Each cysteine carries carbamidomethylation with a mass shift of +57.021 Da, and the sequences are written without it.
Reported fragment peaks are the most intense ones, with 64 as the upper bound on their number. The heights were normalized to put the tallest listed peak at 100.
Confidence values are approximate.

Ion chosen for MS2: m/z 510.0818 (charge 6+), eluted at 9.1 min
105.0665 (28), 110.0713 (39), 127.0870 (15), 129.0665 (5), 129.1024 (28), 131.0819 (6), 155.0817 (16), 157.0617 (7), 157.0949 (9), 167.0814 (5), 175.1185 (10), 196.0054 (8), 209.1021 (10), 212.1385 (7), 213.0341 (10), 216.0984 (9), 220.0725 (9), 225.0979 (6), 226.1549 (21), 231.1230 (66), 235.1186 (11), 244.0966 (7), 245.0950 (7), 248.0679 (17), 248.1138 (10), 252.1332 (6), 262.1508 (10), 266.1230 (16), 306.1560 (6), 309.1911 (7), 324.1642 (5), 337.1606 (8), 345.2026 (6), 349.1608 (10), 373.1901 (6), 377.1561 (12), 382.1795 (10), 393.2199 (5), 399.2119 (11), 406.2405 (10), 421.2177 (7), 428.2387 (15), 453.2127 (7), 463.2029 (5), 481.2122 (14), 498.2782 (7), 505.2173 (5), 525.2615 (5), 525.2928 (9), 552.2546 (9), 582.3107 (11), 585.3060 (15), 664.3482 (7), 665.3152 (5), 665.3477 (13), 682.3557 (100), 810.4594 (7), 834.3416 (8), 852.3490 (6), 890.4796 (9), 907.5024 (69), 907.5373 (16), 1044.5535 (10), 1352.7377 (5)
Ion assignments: y1 175.1185, y2 262.1508, y3 399.2119, y4 498.2782, y5 585.3060, y6 682.3557, y7 810.4594, y8 907.5024, y9 1044.5535, b2 248.0679, y3-17 382.1795, y6-18 664.3482, y6-17 665.3477, y8-17 890.4796, a2 220.0725, int(AGS) 216.0984, int(PGP) 252.1332, int(AGH) 266.1230, int(SVH-18) 306.1560, int(SVH) 324.1642, int(AGHA) 337.1606, int(PM(ox)K) 373.1901, int(PSVH) 421.2177, imm. H 110.0713
Best hit: SCSQAGHAGSSSSPSPGPPM(ox)KHPKPSVHSR
Confidence: fairly high
Elemental formula: C125H199N43O43S2 | Monoisotopic mass: 3054.4148 Da | Mass error: +10.6 ppm | Share of listed intensity explained: 47% | Bond coverage: 10 of 29 | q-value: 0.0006 | From protein: Nuclear transition protein 2 (Tnp2, P11378) | Position in protein: 40-69 | Measured neutral mass: 3054.447 Da | Stretches of unproven order: S1-C2, S3-K21

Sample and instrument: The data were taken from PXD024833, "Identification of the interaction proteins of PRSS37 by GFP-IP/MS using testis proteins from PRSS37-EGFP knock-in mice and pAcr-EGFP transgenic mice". The sample material stems from Mus musculus. Experimental condition: material: testis; genotype: PRSS37-EGFP knock-in heterozygous; extract: anti-GFP immunoprecipitation. Proteolytic enzyme: trypsin. Note that the instrument was TripleTOF 5600.